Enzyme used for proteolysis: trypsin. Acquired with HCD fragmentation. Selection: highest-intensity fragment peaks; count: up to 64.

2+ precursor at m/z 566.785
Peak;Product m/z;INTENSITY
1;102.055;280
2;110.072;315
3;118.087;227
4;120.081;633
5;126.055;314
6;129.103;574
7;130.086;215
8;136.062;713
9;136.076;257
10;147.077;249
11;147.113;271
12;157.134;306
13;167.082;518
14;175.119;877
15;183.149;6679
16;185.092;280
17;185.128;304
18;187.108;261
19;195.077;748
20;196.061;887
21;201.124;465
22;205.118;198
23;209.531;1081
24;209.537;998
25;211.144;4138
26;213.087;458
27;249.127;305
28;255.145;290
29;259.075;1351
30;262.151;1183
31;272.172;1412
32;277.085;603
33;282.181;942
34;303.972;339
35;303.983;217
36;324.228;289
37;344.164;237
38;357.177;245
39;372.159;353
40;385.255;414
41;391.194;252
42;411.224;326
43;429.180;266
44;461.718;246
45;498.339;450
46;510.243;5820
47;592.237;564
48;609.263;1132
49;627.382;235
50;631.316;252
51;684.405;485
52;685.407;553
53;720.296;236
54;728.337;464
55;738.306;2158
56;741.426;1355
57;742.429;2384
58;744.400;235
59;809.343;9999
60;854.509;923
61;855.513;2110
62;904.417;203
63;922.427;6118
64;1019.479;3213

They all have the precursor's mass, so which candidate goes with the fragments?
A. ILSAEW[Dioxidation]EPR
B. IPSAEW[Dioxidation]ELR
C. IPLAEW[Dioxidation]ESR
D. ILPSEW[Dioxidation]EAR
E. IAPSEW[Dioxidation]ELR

The answer is C, IPLAEW[Dioxidation]ESR. Matched b and y fragment ions: 4 for A, 6 for B, 12 for C, 5 for D and 5 for E.

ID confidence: 0.90
What each peak is:
102.055 immonium E
157.134 int(LA-CO)
175.119 y1
183.149 a2
185.128 int(LA)
211.144 b2
262.151 y2
282.181 int(PLA)
324.228 b3
391.194 y3
411.224 int(PLAE)
461.718 y7 2+
510.243 y8 2+
592.237 y4-NH3
609.263 y4
720.296 y5-H2O
738.306 y5
809.343 y6
904.417 y7-H2O
922.427 y7
1019.479 y8